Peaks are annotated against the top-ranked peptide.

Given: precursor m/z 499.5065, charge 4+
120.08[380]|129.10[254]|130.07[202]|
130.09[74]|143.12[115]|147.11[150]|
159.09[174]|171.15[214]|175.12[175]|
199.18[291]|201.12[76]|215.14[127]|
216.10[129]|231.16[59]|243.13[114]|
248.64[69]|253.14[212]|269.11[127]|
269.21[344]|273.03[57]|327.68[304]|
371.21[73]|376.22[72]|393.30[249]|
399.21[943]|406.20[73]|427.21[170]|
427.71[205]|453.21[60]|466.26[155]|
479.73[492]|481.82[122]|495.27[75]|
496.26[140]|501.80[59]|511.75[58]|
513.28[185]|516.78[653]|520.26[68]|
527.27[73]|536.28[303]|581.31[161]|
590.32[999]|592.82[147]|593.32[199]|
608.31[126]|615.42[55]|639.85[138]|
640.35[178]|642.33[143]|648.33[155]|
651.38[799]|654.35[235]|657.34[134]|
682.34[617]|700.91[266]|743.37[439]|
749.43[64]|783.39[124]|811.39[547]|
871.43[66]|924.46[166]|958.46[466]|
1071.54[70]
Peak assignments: y1-H2O 129.10; y1-NH3 130.09; y1 147.11; Imm-W 159.09; y2-NH3 201.12; internal EL-CO 215.14; internal SQ 216.10; internal EL 243.13; b5^2+ 248.64; a4 371.21; y4 376.22; b4 399.21; b7^2+ 406.20; y8-H2O^2+ 427.21; y8-NH3^2+ 427.71; y9^2+ 479.73; y5-H2O 495.27; b5 496.26; y5 513.28; y10-H2O^2+ 527.27; y10^2+ 536.28; y11^2+ 592.82; y11^2+ isotope 593.32; y6 642.33; y12-H2O^2+ 648.33; a6 654.35; y12^2+ 657.34; b6 682.34; y7 743.37; a7 783.39; b7 811.39; y8 871.43; b8 924.46; y9 958.46; y10 1071.54
Interpretation: RGQGPWELLSQTEHTGAK 0.99
Mods: none
Molecular formula: C86H135N27O28
Theoretical neutral mass: 1993.9970 Da
Backbone bonds with an ion: 12 of 17
Protein: Uncharacterized protein C8orf58 (C8orf58, Q8NAV2)
Organism: Homo sapiens

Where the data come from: Species of origin: Homo sapiens. The technique used to fragment the peptides was HCD.